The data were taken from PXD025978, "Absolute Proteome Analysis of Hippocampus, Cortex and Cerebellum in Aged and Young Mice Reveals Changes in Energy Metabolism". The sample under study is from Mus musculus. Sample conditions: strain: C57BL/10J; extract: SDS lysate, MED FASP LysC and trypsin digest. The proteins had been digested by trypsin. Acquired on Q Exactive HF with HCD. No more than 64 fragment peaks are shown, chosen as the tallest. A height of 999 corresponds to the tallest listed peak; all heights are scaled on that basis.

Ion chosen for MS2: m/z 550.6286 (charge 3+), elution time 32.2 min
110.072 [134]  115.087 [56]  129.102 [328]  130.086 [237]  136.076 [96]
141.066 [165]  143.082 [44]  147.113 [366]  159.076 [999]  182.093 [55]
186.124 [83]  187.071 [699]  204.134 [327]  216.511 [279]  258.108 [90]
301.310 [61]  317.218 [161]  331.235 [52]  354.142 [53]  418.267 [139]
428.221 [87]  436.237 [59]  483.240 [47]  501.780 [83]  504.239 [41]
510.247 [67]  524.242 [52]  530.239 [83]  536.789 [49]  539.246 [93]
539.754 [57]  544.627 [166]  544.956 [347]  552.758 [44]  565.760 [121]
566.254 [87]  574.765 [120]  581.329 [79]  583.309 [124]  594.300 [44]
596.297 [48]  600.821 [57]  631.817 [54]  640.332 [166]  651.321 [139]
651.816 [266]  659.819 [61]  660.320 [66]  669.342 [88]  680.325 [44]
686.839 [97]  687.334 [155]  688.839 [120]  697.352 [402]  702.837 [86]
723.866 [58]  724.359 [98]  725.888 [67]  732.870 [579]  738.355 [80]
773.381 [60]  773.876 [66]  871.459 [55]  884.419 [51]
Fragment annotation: 110.07 imm H; 129.10 y1-H2O; 130.09 y1-NH3; 147.11 y1; 182.09 b2-H2O; 331.24 y3; 536.79 y10^2; 544.63 prec-H2O^3; 544.96 prec-NH3^3; 594.30 b11-NH3^2; 600.82 y11^2; 651.32 b12-H2O^2; 651.82 b12-NH3^2; 660.32 b12^2; 669.34 y12^2; 686.84 b13-H2O^2; 687.33 b13-NH3^2; 725.89 y13^2
Interpretation: QALHQARGNLDDALK - fairly high
Modified residues: none; Calculated monoisotopic mass: 1648.8645 Da; Precursor error: -0.3 ppm; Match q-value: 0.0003; Protein: NEDD8 ultimate buster 1 (Nub1, P54729); Position in protein: 450-464